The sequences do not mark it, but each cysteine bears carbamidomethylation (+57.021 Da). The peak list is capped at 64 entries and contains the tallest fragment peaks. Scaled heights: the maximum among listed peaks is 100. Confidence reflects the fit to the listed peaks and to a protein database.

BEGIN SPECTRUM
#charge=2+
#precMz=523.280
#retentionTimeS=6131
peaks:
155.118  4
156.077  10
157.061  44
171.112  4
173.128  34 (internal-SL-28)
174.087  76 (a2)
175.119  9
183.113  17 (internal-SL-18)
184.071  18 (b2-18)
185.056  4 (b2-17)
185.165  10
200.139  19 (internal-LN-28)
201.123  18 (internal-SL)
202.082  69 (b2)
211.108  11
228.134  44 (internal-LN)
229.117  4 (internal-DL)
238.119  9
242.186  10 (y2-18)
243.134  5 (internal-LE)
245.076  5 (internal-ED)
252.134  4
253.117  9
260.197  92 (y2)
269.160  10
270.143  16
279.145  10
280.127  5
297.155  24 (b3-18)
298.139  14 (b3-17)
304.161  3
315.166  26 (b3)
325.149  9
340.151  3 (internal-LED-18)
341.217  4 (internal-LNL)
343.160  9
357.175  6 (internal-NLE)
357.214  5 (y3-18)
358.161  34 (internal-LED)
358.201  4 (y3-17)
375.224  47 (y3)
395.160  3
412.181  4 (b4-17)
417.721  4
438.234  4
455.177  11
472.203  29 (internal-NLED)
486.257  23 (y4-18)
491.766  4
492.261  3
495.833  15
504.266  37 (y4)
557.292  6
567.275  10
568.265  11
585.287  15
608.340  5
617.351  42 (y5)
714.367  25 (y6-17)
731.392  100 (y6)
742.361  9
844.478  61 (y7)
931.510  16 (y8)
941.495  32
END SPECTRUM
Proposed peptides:
1. NSLNLEDLK (very high)
Chemical formula: C44H76N12O17
Monoisotopic mass: 1044.5451 Da
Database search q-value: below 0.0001
Species: Pseudomonas aeruginosa
Observed mass: 1044.545 Da
Order not shown by the fragments: L8-K9

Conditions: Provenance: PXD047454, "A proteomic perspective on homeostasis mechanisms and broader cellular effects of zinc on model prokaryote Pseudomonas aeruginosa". The sample originates from Pseudomonas aeruginosa PAO1. Conditions of this sample: material: cells; medium: M9 minimal medium; time: 16 h (mid-log phase). The sample was digested using trypsin. The instrument used was Q Exactive.